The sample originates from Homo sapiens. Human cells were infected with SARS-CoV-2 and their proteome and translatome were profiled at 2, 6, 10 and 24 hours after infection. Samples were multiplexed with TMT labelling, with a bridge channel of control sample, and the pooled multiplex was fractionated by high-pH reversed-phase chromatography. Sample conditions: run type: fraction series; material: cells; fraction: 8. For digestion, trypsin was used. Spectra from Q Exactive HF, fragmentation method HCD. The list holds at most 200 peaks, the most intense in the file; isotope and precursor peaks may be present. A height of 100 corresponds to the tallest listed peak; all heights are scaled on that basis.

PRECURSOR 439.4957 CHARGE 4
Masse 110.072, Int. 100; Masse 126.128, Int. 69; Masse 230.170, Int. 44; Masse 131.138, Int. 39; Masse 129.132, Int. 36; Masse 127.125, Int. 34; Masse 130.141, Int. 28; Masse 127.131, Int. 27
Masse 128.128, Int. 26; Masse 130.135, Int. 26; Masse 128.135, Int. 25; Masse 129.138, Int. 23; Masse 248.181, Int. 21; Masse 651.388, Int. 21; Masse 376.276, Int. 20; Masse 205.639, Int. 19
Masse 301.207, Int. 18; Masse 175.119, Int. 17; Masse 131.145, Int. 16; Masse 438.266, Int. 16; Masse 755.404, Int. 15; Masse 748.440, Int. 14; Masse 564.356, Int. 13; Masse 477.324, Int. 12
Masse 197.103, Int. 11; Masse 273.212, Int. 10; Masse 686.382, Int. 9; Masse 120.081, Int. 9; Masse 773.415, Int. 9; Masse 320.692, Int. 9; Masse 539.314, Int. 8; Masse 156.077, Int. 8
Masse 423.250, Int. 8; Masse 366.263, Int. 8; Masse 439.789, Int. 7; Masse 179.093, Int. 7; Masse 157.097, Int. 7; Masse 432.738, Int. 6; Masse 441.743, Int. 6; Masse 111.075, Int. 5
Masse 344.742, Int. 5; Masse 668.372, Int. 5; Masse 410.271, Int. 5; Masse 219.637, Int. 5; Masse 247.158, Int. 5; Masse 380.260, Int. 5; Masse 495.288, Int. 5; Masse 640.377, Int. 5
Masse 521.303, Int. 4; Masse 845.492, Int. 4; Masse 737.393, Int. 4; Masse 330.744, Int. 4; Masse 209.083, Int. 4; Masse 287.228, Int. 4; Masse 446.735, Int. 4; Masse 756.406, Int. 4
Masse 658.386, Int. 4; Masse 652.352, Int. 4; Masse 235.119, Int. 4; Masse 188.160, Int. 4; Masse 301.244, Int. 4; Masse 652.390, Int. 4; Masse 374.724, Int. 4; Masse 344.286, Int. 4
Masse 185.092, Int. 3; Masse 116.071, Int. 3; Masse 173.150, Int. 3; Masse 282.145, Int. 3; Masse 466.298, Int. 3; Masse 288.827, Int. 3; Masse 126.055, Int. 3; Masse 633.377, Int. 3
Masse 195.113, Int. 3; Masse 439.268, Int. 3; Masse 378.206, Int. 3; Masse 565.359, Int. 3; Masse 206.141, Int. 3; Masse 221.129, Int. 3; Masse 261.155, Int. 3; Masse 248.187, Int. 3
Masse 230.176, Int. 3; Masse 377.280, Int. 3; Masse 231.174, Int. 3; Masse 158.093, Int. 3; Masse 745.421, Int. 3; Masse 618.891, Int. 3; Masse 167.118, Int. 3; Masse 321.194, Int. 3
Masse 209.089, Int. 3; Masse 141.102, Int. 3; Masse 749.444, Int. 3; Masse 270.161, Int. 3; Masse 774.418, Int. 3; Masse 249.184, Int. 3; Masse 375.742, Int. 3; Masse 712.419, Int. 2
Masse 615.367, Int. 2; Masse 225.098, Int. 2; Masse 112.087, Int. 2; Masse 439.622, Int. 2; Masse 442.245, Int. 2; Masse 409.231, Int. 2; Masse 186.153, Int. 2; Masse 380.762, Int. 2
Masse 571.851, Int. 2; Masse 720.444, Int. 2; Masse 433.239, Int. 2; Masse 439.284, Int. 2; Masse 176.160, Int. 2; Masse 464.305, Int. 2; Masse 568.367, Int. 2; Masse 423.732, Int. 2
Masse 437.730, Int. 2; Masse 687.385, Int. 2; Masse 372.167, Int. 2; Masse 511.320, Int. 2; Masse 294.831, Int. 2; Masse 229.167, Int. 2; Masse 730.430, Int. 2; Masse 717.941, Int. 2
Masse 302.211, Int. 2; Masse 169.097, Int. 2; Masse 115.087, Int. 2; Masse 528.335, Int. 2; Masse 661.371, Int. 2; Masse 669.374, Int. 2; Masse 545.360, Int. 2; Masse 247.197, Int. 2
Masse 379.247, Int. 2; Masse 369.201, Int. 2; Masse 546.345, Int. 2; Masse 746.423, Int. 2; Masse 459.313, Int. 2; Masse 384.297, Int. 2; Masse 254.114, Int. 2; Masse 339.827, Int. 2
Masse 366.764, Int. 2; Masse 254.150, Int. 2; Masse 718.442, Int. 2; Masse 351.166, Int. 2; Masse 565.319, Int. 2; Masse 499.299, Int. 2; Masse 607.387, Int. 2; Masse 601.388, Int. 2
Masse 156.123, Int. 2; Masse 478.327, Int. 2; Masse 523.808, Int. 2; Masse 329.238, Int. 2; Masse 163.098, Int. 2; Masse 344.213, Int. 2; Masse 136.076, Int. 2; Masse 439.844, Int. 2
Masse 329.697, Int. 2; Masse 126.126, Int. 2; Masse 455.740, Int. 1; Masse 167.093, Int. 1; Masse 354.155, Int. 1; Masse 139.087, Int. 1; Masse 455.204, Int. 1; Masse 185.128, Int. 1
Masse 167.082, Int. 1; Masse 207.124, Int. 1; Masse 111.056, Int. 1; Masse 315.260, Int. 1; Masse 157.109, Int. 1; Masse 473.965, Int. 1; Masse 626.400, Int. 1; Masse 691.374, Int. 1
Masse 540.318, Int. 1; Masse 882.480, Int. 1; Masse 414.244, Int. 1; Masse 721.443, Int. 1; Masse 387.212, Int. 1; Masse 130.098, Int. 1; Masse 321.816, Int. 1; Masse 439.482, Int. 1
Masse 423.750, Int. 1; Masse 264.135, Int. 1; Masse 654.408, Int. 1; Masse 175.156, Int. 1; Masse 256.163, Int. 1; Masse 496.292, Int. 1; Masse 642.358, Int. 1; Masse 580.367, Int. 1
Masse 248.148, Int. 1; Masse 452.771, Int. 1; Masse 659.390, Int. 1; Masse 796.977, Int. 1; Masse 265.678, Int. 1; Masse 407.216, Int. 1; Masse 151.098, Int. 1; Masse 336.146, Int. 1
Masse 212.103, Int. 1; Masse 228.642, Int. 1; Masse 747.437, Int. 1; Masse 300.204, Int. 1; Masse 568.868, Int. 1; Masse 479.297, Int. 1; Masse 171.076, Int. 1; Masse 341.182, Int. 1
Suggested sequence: [+229.1629]-AHTFSHPPSSTK[+229.1629]
Posterior probability: 0.99
PTMs: a TMT 6/10/11-plex tag on the N-terminus and a TMT 6/10/11-plex tag on K12 | Chemical formula: C73[13C]8H125N19[15N]2O22 | Calculated mass: 1753.9517 Da | Explained intensity: 69% | Cleavages seen: 11 of 11 | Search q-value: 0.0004 | Source protein: TBC1 domain family member 4 (TBC1D4, O60343) | Order taken from the database: none
Fragment matches: 376.276 y1 | 477.324 y2 | 564.356 y3 | 651.388 y4 | 748.440 y5 | 374.724 y5++ | 845.492 y6 | 423.250 y6++ | 301.207 b1 | 219.637 b2++ | 539.314 b3 | 270.161 b3++ | 686.382 b4 | 773.415 b5 | 387.212 b5++ | 455.740 b6++ | 459.313 y2-H2O | 546.345 y3-H2O | 633.377 y4-H2O | 730.430 y5-H2O | 414.244 y6-H2O++ | 521.303 b3-H2O | 261.155 b3-H2O++ | 668.372 b4-H2O | 755.404 b5-H2O | 378.206 b5-H2O++ | 446.735 b6-H2O++ | 273.212 a1 | 410.271 a2 | 511.320 a3 | 658.386 a4 | 745.421 a5 | 157.097 int PS-CO | 167.082 int PS-H2O | 167.118 int PP-CO | 185.092 int PS | 195.113 int PP | 197.103 int SH-CO | 207.124 int HP-CO | 225.098 int SH | 235.119 int HP | 264.135 int PPS-H2O | 282.145 int PPS | 354.155 int FSH-H2O | 372.167 int FSH | 110.072 Imm-H | 120.081 Imm-F | 230.170 intact tag | 126.126 tag reporter | 126.128 tag reporter | 127.125 tag reporter | 127.131 tag reporter | 128.128 tag reporter | 128.135 tag reporter | 129.132 tag reporter | 129.138 tag reporter | 130.135 tag reporter | 130.141 tag reporter | 131.138 tag reporter | 131.145 tag reporter | 111.075 Imm-H isotope | 231.174 intact tag isotope | 302.211 b1 isotope | 377.280 y1 isotope | 423.750 y6++ isotope | 478.327 y2 isotope | 540.318 b3 isotope | 565.359 y3 isotope | 652.390 y4 isotope | 659.390 a4 isotope | 669.374 b4-H2O isotope | 687.385 b4 isotope | 746.423 a5 isotope | 749.444 y5 isotope | 756.406 b5-H2O isotope | 774.418 b5 isotope